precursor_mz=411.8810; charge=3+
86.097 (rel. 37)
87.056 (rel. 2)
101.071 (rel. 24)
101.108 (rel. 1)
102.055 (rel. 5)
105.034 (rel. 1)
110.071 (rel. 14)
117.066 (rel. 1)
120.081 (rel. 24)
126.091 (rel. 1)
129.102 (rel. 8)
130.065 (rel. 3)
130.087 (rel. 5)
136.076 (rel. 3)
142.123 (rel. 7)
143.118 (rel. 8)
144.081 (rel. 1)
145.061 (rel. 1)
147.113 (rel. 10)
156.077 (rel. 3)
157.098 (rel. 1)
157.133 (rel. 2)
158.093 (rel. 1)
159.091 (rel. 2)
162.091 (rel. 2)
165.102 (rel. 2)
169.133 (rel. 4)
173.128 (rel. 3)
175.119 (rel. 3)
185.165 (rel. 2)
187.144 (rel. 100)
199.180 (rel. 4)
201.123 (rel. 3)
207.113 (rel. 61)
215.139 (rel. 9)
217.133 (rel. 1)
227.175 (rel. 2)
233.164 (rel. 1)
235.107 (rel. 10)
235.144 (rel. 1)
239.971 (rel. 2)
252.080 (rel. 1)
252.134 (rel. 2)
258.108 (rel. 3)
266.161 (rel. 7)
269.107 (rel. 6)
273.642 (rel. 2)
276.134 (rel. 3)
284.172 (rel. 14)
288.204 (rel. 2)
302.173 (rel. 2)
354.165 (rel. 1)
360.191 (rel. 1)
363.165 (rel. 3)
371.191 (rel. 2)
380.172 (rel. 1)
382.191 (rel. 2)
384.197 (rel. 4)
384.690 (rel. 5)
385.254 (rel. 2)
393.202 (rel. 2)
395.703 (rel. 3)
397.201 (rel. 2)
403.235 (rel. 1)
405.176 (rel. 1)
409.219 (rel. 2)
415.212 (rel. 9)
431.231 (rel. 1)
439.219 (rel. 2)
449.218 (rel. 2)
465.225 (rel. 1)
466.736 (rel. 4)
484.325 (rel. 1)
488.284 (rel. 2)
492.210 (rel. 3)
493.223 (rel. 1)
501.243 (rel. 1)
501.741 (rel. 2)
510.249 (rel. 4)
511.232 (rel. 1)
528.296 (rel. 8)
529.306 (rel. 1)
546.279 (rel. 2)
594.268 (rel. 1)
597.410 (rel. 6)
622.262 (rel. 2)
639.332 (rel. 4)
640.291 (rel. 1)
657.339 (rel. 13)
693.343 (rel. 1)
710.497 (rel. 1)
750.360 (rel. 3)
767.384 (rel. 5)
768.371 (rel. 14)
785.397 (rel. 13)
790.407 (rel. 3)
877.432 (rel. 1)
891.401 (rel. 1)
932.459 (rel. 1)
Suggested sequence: TISFQELMHK
Chance of being right: 99%
Elemental formula: C55H88N14O16S | Calculated monoisotopic mass: 1232.6223 Da | Precursor mass error: -0.9 ppm | Bond coverage: 8 of 9 | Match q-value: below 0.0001
Fragment ions: 147.113 [y1 +K]; 284.172 [y2 +H]; 415.212 [y3 +M]; 528.296 [y4 +L]; 657.339 [y5 +E]; 785.397 [y6 +Q]; 393.202 [y6^2]; 932.459 [y7 +F]; 466.736 [y7^2]; 510.249 [y8^2 +S]; 215.139 [b2 +TI]; 302.173 [b3 +S]; 129.102 [y1-H2O]; 130.087 [y1-NH3]; 266.161 [y2-H2O]; 397.201 [y3-H2O]; 639.332 [y5-H2O]; 767.384 [y6-H2O]; 768.371 [y6-NH3]; 384.197 [y6-H2O^2]; 384.690 [y6-NH3^2]; 501.243 [y8-H2O^2]; 501.741 [y8-NH3^2]; 431.231 [b4-H2O]; 187.144 [a2]; 173.128 [int IS-CO]; 201.123 [int IS]; 207.113 [int SF-CO]; 235.107 [int SF]; 258.108 [int QE]; 269.107 [int MH]; 276.134 [int FQ]; 363.165 [int SFQ]; 371.191 [int QEL]; 382.191 [int LMH]; 405.176 [int FQE]; 492.210 [int SFQE]; 511.232 [int ELMH]; 86.097 [Imm-L/I]; 101.071 [Imm-Q]; 101.108 [Imm-K]; 102.055 [Imm-E]; 110.071 [Imm-H]; 120.081 [Imm-F]

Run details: The sample was obtained from Arabidopsis thaliana. Digested with trypsin. What were the spectra measured on? Q Exactive Plus.